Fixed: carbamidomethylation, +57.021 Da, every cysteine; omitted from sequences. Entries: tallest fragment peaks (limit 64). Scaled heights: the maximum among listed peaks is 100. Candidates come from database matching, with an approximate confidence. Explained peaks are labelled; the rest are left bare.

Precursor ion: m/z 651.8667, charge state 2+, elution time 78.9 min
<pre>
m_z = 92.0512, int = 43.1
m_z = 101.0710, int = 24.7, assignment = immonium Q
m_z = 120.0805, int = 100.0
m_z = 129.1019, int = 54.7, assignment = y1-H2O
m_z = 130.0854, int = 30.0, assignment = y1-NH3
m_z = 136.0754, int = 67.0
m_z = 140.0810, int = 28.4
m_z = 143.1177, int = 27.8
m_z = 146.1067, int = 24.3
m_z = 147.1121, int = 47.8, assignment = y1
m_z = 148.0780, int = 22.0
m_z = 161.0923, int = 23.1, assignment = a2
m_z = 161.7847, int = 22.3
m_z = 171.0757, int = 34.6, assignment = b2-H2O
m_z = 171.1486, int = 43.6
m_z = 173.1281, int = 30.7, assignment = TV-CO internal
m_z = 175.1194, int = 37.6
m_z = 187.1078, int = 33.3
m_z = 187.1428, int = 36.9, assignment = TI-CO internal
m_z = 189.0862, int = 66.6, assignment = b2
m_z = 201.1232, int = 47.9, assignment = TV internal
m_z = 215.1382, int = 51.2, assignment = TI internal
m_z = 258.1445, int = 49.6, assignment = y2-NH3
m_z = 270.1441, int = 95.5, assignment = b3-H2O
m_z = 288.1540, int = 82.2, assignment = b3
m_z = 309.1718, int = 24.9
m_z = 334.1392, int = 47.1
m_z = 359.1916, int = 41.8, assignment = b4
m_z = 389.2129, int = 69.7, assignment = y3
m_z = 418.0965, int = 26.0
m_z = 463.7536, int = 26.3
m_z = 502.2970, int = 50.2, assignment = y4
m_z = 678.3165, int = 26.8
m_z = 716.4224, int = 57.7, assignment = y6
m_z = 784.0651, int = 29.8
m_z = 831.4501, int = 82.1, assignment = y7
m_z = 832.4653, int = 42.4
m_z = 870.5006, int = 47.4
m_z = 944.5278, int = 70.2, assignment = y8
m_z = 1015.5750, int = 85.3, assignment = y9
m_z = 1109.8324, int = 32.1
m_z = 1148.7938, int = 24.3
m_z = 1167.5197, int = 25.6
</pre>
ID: STVAIDTILNQK
How sure: very high
Modifications: none; Formula: C56H99N15O20; Mass error: -0.2 ppm; Matched intensity: 59%; Bonds covered: 8 of 11; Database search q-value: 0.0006; Order taken from the database: S1-T2, T7-I8, N10-Q11

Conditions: Recorded for this sample: organism: bacterioplankton community (unclassified bacteria); material: seawater, 0.2-3 µm filter fraction (free-living bacteria); setting: coastal North Sea, 1 m depth, spring phytoplankton bloom; time: sampling day 7; time of day: 9 pm (late); fraction: gel slice 20. The digestion used trypsin. The spectra come from Q Exactive, and fragmentation was by HCD.